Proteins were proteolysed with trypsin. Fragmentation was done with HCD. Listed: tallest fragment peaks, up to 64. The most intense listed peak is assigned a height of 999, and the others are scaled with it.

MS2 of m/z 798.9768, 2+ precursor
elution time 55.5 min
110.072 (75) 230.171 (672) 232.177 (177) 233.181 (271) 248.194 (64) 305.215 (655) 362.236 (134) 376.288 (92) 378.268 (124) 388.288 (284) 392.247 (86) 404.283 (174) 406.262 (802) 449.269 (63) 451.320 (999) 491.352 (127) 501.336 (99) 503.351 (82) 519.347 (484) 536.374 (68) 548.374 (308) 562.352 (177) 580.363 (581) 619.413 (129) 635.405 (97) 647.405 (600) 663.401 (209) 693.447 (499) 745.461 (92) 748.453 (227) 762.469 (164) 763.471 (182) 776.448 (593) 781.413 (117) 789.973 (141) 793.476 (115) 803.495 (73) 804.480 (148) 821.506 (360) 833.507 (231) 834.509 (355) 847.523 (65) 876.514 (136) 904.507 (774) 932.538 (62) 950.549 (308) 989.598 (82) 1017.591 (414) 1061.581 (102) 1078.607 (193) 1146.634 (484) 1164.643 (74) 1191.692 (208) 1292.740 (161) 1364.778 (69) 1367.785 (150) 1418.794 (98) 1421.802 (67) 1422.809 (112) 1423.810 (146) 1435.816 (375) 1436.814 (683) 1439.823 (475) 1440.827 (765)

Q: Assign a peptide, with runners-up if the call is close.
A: (+304.21)-TLQEQLEK(+304.21)
Probability correct: 99%
Alternatives: none

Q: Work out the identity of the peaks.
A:
* 451.32 = y1
* 406.26 = b1
* 904.51 = b5
* 305.22 = cleaved tag
* 647.41 = b3
* 776.45 = b4
* 580.36 = y2
* 693.45 = y3
* 519.35 = b2
* 1146.63 = b7
* 1017.59 = b6
* 821.51 = y4
* 950.55 = y5
* 748.45 = a4
* 1191.69 = y7
* 1078.61 = y6
* 562.35 = y2-H2O
* 804.48 = y4-NH3
* 789.97 = parent-H2O++
* 876.51 = a5
* 619.41 = a3
* 491.35 = a2
* 378.27 = a1
* 1061.58 = y6-NH3
* 501.34 = b2-H2O
* 989.60 = a6
* 803.50 = y4-H2O
* 932.54 = y5-H2O
Probable co-eluting peptide: (+304.21)-SGLTVPTSPK(+304.21), 2+, precursor 797.98. Ions: b2 449.27, y2 548.37, y3 635.41, b4 663.40, b5 762.47, y5 833.51